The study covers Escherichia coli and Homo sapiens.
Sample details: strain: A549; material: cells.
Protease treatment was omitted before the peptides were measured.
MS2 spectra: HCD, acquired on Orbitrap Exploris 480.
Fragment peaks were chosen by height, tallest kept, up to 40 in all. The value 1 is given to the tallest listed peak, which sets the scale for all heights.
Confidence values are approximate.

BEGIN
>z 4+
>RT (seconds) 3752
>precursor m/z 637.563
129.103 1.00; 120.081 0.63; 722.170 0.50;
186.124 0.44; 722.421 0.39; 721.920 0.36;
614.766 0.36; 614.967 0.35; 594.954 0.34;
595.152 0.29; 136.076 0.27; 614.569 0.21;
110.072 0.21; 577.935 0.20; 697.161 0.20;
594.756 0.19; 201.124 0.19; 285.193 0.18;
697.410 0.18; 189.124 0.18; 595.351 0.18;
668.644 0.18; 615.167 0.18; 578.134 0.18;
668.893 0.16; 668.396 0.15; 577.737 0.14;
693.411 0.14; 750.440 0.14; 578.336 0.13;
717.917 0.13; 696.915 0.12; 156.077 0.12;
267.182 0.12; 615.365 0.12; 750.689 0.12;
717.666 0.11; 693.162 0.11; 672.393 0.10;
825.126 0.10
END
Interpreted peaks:
  156.077 y(1)
  110.072 immonium H
  120.081 immonium F
Proposed sequence: QIFRPDNFVFGQSGAGNNWAKGH, tentative
Precursor neutral mass: 2546.223 Da